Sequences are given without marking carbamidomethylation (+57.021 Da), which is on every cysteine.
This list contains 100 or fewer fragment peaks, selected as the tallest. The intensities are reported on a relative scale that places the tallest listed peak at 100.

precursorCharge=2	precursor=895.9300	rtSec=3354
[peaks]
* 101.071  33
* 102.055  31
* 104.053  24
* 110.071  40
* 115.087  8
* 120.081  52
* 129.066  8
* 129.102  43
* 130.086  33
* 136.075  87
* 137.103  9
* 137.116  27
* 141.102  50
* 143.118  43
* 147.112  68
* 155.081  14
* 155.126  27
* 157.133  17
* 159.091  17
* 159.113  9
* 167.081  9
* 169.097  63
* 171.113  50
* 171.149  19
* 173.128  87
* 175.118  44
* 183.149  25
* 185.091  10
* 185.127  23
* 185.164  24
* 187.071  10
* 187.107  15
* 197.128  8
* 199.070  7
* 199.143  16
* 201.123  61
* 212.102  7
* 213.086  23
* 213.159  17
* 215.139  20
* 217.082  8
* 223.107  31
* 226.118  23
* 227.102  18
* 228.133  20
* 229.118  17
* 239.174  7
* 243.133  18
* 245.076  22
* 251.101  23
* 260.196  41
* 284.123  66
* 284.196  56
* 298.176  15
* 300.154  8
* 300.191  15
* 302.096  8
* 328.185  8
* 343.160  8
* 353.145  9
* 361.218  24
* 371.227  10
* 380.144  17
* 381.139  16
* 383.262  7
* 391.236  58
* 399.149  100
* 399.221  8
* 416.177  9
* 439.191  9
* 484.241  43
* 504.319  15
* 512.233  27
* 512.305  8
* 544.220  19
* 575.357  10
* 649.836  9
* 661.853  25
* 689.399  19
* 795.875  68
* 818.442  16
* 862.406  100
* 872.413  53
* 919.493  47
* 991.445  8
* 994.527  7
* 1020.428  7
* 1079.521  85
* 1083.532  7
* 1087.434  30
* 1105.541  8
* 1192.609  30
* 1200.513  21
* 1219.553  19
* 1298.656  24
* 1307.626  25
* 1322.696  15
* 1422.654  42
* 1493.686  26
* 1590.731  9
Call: SLPADDLCTENAIMLK (fairly confident, 90%)
Modifications: only the fixed ones; Chemical formula: C75H127N19O27S2; Monoisotopic mass: 1789.8590 Da; Protein: Cytoplasmic dynein 1 heavy chain 1 (DYNC1H1, Q14204); Species: Homo sapiens; Observed mass: 1789.845 Da
Fragment annotation:
y1	147.112
y2	260.196
y3	391.236
y4	504.319
y5	575.357
y6	689.399
y7	818.442
y8	919.493
y9	1079.521
y10	1192.609
y11	1307.626
y12	1422.654
y13	1493.686
y14	1590.731
y14++	795.875
b2	201.123
b3	298.176
b5	484.241
y1-H2O	129.102
y1-NH3	130.086
a2	173.128
internal PAD	284.123
internal ADD	302.096
internal PADD	399.149
internal TENA	416.177
internal PADDL	512.233
imm. E	102.055
imm. M	104.053

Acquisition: The sample was taken from Homo sapiens. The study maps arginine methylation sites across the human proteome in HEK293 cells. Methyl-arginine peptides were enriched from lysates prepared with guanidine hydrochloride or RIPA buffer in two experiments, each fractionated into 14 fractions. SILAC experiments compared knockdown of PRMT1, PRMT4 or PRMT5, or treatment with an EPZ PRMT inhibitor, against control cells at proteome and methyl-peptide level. The sample: strain: HEK293; material: cells; extract: total proteome; method: SILAC labelling; fraction: 05. Ion dissociation was performed by HCD.